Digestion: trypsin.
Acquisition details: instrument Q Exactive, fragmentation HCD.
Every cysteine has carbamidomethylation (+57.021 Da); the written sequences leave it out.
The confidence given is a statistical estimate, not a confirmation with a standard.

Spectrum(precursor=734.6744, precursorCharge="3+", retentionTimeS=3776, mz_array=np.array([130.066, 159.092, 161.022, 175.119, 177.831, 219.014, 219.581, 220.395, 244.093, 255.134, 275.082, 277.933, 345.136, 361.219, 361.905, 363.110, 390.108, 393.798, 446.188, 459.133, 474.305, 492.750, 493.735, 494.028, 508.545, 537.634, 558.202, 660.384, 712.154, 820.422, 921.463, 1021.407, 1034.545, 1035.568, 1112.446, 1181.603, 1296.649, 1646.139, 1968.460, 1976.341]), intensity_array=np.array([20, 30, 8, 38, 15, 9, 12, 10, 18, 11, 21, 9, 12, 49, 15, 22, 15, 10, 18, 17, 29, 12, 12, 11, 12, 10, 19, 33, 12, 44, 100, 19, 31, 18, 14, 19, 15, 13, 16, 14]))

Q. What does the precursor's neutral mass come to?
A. Subtract 1.00728 from the m/z and multiply the result by 3: 2201.001 Da.

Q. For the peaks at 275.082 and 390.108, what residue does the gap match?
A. The peaks are 115.026 apart, matching aspartate (D) with residue mass 115.027.

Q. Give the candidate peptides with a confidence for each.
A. NCDSVTTQDFLTCWLSVR - secure

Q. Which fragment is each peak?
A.
y7	921.463
y3	361.219
y6	820.422
y1	175.119
y5	660.384
y8	1034.545
imm(W)	159.092
y4	474.305
b2	275.082
y9	1181.603
b5-H2O	558.202
internal-TTQD	446.188
internal-QD	244.093
b4-H2O	459.133
y10	1296.649
b3	390.108

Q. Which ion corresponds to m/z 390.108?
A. m/z 390.108 corresponds to b3, i.e. the first 3 residues (NCD), charge 1+.

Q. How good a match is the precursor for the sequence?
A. +6.0 ppm, based on a calculated m/z of 734.6700.

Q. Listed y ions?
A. y1, y3, y4, y5, y6, y7, y8, y9 and y10.